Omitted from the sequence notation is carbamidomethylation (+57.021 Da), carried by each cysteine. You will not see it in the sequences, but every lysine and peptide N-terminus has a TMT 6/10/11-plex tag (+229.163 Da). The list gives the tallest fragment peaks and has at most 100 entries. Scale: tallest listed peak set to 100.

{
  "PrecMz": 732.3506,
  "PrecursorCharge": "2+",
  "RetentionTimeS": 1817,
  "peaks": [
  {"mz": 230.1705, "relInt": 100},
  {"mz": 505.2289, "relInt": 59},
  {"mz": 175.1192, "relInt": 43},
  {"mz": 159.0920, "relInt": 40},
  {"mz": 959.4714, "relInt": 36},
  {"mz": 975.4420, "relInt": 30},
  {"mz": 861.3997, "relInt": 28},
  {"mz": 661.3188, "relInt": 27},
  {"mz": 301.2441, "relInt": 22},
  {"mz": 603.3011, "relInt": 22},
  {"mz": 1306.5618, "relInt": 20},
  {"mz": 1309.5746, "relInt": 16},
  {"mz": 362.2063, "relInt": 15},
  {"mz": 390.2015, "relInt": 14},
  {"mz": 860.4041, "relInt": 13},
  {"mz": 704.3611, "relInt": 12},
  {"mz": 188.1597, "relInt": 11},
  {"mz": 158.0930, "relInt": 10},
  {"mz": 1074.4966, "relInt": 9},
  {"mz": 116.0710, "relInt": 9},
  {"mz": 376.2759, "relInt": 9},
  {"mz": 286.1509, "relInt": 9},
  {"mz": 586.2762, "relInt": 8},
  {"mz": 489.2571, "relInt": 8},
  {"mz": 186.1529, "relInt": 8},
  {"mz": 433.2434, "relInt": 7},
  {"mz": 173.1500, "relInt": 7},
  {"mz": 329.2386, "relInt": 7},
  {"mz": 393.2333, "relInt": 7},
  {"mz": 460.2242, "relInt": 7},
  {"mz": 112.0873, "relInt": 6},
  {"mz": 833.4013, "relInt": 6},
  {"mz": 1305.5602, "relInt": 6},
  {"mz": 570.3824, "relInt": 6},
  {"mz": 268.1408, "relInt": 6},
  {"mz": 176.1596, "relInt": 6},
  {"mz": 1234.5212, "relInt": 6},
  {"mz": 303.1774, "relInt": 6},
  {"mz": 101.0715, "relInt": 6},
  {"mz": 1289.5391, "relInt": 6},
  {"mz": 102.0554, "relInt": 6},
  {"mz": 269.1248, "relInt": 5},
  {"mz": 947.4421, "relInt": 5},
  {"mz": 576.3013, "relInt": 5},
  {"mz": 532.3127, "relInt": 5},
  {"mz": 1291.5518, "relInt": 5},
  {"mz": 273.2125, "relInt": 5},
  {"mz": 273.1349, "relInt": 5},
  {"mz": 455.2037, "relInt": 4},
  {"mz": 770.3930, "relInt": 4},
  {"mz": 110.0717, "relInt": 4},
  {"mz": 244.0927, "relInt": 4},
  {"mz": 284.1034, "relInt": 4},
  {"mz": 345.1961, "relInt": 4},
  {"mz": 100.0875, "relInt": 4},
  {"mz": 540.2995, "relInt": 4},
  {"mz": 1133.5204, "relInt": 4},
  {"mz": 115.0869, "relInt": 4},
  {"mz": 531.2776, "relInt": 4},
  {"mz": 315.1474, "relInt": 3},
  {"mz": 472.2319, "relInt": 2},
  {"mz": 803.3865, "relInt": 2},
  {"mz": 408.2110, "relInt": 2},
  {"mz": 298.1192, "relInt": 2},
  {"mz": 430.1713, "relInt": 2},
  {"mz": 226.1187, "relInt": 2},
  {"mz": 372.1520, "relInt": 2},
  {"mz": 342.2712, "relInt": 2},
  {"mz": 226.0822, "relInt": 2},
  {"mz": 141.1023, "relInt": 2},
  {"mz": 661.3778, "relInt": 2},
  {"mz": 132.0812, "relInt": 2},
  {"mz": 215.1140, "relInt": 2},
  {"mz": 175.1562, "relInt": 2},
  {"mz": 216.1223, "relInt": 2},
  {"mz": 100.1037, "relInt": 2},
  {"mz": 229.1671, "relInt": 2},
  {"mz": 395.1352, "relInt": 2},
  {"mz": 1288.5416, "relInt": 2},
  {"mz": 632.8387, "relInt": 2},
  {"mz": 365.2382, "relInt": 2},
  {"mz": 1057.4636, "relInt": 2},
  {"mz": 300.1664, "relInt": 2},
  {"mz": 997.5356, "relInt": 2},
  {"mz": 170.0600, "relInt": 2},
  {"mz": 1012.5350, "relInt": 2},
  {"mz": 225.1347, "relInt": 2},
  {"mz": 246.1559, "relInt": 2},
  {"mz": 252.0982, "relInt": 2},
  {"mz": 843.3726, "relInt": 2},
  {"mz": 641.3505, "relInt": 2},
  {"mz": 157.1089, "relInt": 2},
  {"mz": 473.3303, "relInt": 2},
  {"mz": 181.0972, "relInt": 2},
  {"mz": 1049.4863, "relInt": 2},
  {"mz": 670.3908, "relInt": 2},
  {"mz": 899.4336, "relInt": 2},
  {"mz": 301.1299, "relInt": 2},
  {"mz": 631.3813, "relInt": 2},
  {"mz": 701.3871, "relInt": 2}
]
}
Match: CDVGAENWQR
Est. probability: 99%
Other contenders: none close
Elemental formula: C58[13C]4H95N18[15N]O20S | Calculated monoisotopic mass: 1462.6826 Da | Precursor mass error: +2.8 ppm | Bond coverage: 8 of 9 | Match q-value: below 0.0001 | Protein match: Myomesin-1 (Myom1, Q62234) | Organism: Mus musculus | Stretches of unproven order: A5-E6
Peak assignments: {"intact tag": 230.1705, "b2": 505.2289, "y1": 175.1192, "immonium W": 159.0920, "y8": 959.4714, "b7": 975.4420, "b6": 861.3997, "b4": 661.3188, "y4": 603.3011, "a1": 362.2063, "b1": 390.2015, "y7": 860.4041, "y1-NH3": 158.0930, "y9": 1074.4966, "y2-NH3": 286.1509, "y3": 489.2571, "immonium R-NH3": 112.0873, "a6": 833.4013, "y2": 303.1774, "immonium Q": 101.0715, "immonium E": 102.0554, "a7": 947.4421, "a3": 576.3013, "int. NW-CO": 273.1349, "int. EN": 244.0927, "int. WQ": 315.1474, "y3-NH3": 472.2319, "y6": 803.3865, "int. ENW": 430.1713, "int. GAEN": 372.1520, "int. EN-H2O": 226.0822, "y9-NH3": 1057.4636, "y1-H2O": 157.1089, "int. NW": 301.1299}

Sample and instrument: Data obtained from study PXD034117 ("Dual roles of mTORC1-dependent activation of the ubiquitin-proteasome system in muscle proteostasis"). The sample analysed here came from Mus musculus. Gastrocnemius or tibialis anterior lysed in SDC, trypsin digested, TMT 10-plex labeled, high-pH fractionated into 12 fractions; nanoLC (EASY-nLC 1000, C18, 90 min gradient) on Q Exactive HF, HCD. Recorded for this sample: material: skeletal muscle. Digestion protease: trypsin. These spectra were measured on Q Exactive HF.